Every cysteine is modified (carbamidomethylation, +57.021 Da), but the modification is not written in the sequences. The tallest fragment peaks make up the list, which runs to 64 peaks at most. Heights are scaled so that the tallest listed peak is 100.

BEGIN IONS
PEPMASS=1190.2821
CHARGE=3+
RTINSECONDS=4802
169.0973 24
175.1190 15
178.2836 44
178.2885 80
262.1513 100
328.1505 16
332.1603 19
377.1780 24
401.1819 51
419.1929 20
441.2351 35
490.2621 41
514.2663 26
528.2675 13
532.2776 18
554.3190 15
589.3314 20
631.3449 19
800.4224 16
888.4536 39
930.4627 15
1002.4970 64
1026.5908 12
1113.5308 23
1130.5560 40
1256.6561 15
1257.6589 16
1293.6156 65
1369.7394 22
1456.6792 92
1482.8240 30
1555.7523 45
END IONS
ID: LLPTELSTGIMVNIPAYSLVYYQNGNQVLDSR
Certainty: fairly high
Mass error: -1.1 ppm
Bond coverage: 14 of 31
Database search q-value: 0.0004
Source protein: Probable L,D-transpeptidase YcbB (ycbB, P22525)
Position in protein: 368-399
Taxon: Escherichia coli
Precursor neutral mass: 3567.824 Da
Peak assignments: y1 = 175.1190 | y2 = 262.1513 | y3 = 377.1780 | y4 = 490.2621 | y5 = 589.3314 | y8 = 888.4536 | y9 = 1002.4970 | y10 = 1130.5560 | y11 = 1293.6156 | y12 = 1456.6792 | y13 = 1555.7523 | b5 = 554.3190 | b13 = 1369.7394 | b14 = 1482.8240 | y10-NH3 = 1113.5308 | PA internal = 169.0973 | PTE internal = 328.1505 | PAY internal = 332.1603 | PAYS internal = 419.1929 | LPTE internal = 441.2351 | PTELS internal = 528.2675 | PAYSL internal = 532.2776 | PAYSLV internal = 631.3449

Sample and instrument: Sample origin: Escherichia coli. The study develops and validates false-discovery-rate estimation for protein-protein interactions identified by crosslinking mass spectrometry in E. coli. In this dataset, complexes affinity-purified from E. coli K12 strains with endogenously SPA-tagged RpoB, NusG or YacL were crosslinked with the photoactivatable crosslinker sulfo-SDA. Crosslinked peptides were separated by size exclusion and acquired per fraction in duplicate injections to map the binding site of YacL on RNA polymerase. Experimental condition: run type: fraction series; strain: K12; material: affinity pull-down eluate from cell lysate; genotype: SPA-tagged nusG; treatment: anti-FLAG pull-down, bait NusG; extract: sulfo-SDA crosslinked tryptic peptides, peptide size exclusion fraction; fraction: SEC fraction 06. Digestion: trypsin. The data come from Orbitrap Fusion Lumos.